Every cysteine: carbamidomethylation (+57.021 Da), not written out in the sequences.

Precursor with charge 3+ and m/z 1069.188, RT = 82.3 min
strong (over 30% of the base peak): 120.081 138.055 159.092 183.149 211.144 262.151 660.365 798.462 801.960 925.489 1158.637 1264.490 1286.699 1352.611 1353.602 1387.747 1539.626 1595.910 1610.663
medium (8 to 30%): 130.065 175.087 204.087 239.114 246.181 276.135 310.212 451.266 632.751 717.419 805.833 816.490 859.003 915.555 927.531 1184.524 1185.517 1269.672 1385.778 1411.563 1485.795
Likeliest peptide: TSSEAFHSCEQFQAPLVQNEVVQTLEVK
Probability correct: 90%
Modifications: only the fixed ones
Monoisotopic mass: 3204.5397 Da
Matched intensity: 51%
Backbone bonds with an ion: 11 of 27
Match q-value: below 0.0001
Taxon: Dicentrarchus labrax
Order not shown by the fragments: T1-Q11, P15-L16, N19-E20, Q23-E26, V27-K28
Marked peaks: 120.08: imm(F) | 183.15: internal PL-CO | 211.14: internal PL | 246.18: y2+ | 276.14: internal QF | 310.21: internal PLV | 632.75: b11++ | 717.42: y6+ | 798.46: y14++ | 805.83: b14++ | 816.49: y7+ | 915.56: y8+ | 1158.64: y10+ | 1264.49: b11+ | 1269.67: y11-NH3+ | 1286.70: y11+ | 1385.78: y12+ | 1411.56: b12+ | 1539.63: b13+ | 1595.91: y14+ | 1610.66: b14+

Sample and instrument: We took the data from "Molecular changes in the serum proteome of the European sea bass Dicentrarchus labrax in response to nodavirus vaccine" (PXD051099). The biological material was derived from Dicentrarchus labrax. Conditions of this sample: material: blood serum. The enzyme used for digestion was trypsin. Instrument | Orbitrap Exploris 480.